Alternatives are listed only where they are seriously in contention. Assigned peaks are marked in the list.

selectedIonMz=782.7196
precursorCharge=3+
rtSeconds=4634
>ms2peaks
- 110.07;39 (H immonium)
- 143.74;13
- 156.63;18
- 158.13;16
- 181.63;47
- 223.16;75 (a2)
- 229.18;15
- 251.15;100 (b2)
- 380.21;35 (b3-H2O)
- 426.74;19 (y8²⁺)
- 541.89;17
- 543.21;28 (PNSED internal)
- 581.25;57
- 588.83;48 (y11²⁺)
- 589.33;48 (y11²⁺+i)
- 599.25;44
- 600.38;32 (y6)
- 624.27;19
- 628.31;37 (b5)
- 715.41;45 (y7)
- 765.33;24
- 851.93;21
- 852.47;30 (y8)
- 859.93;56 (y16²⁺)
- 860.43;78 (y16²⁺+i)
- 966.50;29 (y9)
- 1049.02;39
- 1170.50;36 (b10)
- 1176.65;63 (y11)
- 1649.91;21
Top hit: HLFTEPNSEDPLNHDAAAVLR
Conf.: 0.90
Calculated monoisotopic mass: 2345.1400 Da | Precursor error: -1.3 ppm | Explained intensity: 70% | Bonds covered: 7 of 20 | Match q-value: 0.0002 | Protein: NEDD8-conjugating enzyme Ubc12 (RCE1, Q9SDY5) | Taxon: Arabidopsis thaliana | Observed mass: 2345.137 Da | Peptide ends: one end was not made by the enzyme

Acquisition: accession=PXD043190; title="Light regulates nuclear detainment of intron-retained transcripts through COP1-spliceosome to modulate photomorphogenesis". Species of origin: Arabidopsis thaliana. Conditions of this sample: genotype: DCS2 overexpression (YFP tag); treatment: immunoprecipitation bait DCS2 (YFP tag). For digestion, trypsin was used. Tandem mass spectra were obtained on Orbitrap Fusion by means of HCD fragmentation.